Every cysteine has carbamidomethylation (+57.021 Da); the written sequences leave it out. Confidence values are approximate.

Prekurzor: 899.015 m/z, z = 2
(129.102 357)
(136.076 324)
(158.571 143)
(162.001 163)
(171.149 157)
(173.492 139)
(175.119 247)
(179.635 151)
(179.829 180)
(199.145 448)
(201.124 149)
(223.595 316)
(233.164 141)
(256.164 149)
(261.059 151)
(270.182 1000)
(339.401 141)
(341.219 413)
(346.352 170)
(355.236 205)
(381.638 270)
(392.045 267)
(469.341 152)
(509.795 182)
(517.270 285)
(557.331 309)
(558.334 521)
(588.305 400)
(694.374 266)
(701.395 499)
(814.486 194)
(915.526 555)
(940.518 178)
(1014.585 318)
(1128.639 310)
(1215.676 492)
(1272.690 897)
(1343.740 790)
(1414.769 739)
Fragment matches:
175.12	y1 +R
517.27	y4 +DQV
588.31	y5 +A
701.40	y6 +L
814.49	y7 +L
915.53	y8 +T
1014.59	y9 +V
1128.64	y10 +N
1215.68	y11 +S
1272.69	y12 +G
1343.74	y13 +A
1414.77	y14 +A
199.15	b2 +VV
270.18	b3 +A
171.15	a2
201.12	int(VT)
256.16	int(ALA)
355.24	int(VALA)
Possible identities: {"VVALAAGSNVTLLADQVR": "99%"}
Mods: none
Molecular formula: C78H137N23O25
Calculated mass: 1796.0156 Da
Explained intensity: 61%
Bond coverage: 14 of 17

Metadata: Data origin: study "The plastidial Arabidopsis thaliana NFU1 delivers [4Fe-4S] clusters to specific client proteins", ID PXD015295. Biological source: Arabidopsis thaliana. The sample: material: seedlings; time: 14 days; extract: anti-GFP co-immunoprecipitate. Digested with trypsin. Acquired on Q Exactive. Charge deconvolution was applied to those fragments whose charge was readable.